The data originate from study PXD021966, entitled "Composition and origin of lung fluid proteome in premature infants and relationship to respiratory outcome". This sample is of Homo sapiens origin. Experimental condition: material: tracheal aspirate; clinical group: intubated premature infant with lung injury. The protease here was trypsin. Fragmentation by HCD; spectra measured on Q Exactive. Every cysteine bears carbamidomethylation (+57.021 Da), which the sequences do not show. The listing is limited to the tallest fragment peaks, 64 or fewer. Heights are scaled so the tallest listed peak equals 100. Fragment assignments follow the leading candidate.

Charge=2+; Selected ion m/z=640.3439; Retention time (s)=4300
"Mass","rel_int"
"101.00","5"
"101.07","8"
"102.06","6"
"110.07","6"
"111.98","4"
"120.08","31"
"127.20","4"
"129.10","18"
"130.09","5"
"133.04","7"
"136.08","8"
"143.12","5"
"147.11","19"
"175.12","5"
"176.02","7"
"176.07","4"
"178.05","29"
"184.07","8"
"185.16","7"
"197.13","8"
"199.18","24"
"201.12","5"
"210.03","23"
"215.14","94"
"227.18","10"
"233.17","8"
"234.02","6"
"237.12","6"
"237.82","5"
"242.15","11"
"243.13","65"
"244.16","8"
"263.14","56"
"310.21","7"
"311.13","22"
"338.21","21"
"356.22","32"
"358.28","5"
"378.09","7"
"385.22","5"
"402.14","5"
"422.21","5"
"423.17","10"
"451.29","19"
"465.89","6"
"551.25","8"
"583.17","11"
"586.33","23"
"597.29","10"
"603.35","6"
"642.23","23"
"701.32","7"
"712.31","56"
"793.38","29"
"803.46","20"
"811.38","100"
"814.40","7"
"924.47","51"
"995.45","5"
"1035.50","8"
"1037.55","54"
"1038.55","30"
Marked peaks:
* 147.11 = y1 +K
* 597.29 = y5
* 712.31 = y6 +D
* 811.38 = y7 +V
* 924.47 = y8 +L
* 1037.55 = y9 +L
* 243.13 = b2 +EI
* 356.22 = b3 +L
* 129.10 = y1-H2O
* 130.09 = y1-NH3
* 793.38 = y7-H2O
* 338.21 = b3-H2O
* 451.29 = b4-H2O
* 102.06 = a1
* 215.14 = a2
* 199.18 = internal IL-CO
* 227.18 = internal IL
* 120.08 = F immonium
Suggested sequence: EILLVDDFSTK (prob. 99%)
Mass error: +2.0 ppm | Matched intensity: 58% | Cleavages seen: 6 of 10 | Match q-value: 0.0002 | Protein's organism: Homo sapiens | Order not shown by the fragments: E1-I2, D7-T10